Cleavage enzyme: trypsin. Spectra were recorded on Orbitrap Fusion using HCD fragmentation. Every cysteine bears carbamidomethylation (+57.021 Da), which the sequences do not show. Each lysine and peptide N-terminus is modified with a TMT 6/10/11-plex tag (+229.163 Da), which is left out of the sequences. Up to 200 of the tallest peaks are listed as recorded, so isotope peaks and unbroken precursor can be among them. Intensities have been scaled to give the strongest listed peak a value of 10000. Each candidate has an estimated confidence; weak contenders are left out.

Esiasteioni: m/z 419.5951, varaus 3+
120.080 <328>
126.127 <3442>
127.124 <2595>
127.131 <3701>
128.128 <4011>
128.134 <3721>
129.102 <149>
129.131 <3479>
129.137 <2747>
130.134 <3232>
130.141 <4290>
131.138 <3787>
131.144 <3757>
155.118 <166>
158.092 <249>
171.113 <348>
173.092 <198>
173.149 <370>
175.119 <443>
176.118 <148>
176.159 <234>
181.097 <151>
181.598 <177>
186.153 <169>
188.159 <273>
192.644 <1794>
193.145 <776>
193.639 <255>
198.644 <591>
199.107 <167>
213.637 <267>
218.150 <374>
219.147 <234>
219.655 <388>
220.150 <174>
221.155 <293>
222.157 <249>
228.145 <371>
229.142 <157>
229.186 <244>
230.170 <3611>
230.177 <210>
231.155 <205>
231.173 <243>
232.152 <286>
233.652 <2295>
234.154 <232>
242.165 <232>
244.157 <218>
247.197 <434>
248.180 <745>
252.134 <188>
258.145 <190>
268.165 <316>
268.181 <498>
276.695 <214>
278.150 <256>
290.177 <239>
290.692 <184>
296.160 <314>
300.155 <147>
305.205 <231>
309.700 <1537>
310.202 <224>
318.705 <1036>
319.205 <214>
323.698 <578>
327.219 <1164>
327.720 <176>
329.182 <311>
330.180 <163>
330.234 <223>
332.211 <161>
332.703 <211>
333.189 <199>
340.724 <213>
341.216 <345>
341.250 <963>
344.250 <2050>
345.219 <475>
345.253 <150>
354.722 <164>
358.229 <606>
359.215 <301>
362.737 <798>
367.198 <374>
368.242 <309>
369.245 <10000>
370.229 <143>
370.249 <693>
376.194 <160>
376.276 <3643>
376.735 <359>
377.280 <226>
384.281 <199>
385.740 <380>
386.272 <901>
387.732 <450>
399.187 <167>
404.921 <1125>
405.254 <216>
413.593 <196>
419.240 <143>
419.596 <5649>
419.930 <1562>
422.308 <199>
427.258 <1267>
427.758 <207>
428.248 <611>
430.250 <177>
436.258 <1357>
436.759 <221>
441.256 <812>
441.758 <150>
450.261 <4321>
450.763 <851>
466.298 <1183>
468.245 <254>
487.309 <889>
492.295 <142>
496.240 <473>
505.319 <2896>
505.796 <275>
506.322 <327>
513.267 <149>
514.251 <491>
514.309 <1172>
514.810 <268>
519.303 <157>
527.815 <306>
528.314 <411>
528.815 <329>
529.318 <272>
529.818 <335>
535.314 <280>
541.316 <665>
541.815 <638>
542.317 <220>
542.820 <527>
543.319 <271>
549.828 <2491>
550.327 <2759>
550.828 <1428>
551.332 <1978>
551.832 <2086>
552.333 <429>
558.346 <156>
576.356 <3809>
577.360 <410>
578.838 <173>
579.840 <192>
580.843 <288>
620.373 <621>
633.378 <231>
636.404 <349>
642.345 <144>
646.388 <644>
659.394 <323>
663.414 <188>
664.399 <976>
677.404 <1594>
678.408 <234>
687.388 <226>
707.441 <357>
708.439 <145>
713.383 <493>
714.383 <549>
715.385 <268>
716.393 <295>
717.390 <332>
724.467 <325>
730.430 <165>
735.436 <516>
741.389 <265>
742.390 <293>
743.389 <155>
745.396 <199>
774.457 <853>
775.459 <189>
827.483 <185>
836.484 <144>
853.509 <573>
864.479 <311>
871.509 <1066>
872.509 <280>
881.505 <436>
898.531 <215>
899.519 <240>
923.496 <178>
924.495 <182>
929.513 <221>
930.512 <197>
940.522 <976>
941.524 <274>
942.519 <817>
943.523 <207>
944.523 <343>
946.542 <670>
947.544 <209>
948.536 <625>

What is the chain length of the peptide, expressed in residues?
The peptide has 7 residues.

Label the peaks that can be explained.
parent³⁺ 419.60, reporter ion 130.14, reporter ion 128.13, y3 576.36, reporter ion 131.14, reporter ion 131.14, reporter ion 128.13, reporter ion 127.13, y1 376.28, cleaved tag 230.17, reporter ion 129.13, reporter ion 126.13, reporter ion 130.13, y2 505.32, reporter ion 129.14, reporter ion 127.12, b2-NH3²⁺ 233.65, y4 677.40, parent³⁺+i 419.93, y6²⁺ 436.26, b2-NH3 466.30, y6 871.51, b4-NH3 664.40, b1 386.27, y2-H2O 487.31, y5 774.46, b6²⁺ 441.26, a6 853.51, b5-NH3 735.44, PPTAE internal 496.24, y5²⁺ 387.73, b6 881.51, y3+i 577.36, PPTA internal 367.20, b5²⁺ 376.74, b4²⁺ 341.22, y2+i 506.32, y4-H2O 659.39, PPT internal 296.16, b6-NH3 864.48, y6+i 872.51, PPT-H2O internal 278.15, b1²⁺ 193.64, cleaved tag+i 231.17, y4+i 678.41, b2²⁺ 242.17, b2-NH3²⁺+i 234.15, y1+i 377.28, y6²⁺+i 436.76, y2-H2O²⁺ 244.16, b4-NH3²⁺ 332.70, parent-H2O³⁺ 413.59, y5+i 775.46, b4-H2O 663.41, b3²⁺ 290.69, PTAE internal 399.19, b4-H2O²⁺ 332.21, y3-H2O 558.35, b6²⁺+i 441.76

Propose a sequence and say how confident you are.
RPPTAEK
Confidence in the match: 0.99
Close rivals: none close

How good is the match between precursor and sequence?
The calculated m/z equals 419.5957; accordingly, the error equals -1.5 ppm.

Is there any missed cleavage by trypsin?
No.